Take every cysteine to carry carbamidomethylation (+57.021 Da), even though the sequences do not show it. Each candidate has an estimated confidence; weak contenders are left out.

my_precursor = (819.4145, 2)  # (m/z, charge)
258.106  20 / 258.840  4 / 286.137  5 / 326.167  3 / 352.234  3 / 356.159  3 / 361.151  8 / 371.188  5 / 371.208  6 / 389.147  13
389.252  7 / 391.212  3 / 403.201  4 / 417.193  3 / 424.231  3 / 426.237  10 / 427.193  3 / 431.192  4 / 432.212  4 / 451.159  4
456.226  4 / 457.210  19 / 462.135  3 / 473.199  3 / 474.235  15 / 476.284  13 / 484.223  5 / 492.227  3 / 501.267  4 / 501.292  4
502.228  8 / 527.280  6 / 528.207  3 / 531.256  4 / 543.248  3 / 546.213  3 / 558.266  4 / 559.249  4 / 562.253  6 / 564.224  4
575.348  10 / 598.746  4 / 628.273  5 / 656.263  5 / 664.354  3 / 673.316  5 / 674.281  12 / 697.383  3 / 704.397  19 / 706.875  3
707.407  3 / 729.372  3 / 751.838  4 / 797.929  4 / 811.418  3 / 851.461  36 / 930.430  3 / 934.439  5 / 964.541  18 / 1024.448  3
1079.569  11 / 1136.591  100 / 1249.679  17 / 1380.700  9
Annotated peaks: b3 = 258.106; int. LGD = 286.137; a4 = 361.151; b4 = 389.147; y3 = 389.252; y7++ = 426.237; int. GEML = 431.192; a5 = 474.235; y4 = 476.284; b5-H2O = 484.223; b5 = 502.228; a6 = 531.256; b6 = 559.249; y5 = 575.348; b7-H2O = 656.263; b7 = 674.281; y6 = 704.397; y7 = 851.461; b9 = 934.439; y8 = 964.541; y9 = 1079.569; y10 = 1136.591; y11 = 1249.679; y12 = 1380.700
Likeliest peptide: AGEMLGDLFEVSTIR (0.99)
Elemental formula: C71H116N18O24S
Calculated mass: 1636.8131 Da
Explained intensity: 68%
Bonds covered: 10 of 14
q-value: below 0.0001
Precursor neutral mass: 1636.814 Da
Residues whose order the peaks leave open: A1-E3, T13-R15

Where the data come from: The enzyme used for digestion was trypsin. Instrument used: timsTOF Pro.